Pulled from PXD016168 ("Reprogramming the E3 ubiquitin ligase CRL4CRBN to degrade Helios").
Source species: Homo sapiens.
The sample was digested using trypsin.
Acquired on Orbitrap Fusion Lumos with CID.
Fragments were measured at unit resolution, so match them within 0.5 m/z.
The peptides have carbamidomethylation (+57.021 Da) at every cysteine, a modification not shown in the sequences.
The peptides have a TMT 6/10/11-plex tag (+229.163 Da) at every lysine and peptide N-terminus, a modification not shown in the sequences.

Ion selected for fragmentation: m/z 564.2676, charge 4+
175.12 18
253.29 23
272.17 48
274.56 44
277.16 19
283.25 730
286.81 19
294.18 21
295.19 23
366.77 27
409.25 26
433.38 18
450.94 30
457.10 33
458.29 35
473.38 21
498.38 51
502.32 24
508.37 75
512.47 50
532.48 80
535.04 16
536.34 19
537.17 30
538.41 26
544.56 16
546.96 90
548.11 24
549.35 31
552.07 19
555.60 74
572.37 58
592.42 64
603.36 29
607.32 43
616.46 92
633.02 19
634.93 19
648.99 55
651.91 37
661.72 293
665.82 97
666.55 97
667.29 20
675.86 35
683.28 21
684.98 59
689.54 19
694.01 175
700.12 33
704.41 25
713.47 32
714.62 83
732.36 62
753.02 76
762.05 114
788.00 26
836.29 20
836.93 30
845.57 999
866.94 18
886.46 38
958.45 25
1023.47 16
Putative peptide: PMNCPGHCLMFDHRPR 0.99
Elemental formula: C92[13C]4H149N30[15N]O24S4
Calculated mass: 2253.0379 Da
Intensity explained: 65%
Cleavages seen: 13 of 15
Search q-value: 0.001
Protein match: Threonine--tRNA ligase 1, cytoplasmic (TARS1, P26639)
Peak assignments:
845.57  b12++
283.25  y4++
661.72  b14+++
694.01  b15+++
762.05  y12++
616.46  y9++
714.62  b10++
592.42  b8++
732.36  b4
684.98  y10++
572.37  b3
648.99  b9++
272.17  y2
886.46  b6
458.29  b2
713.47  y11++
788.00  b11++
958.45  y7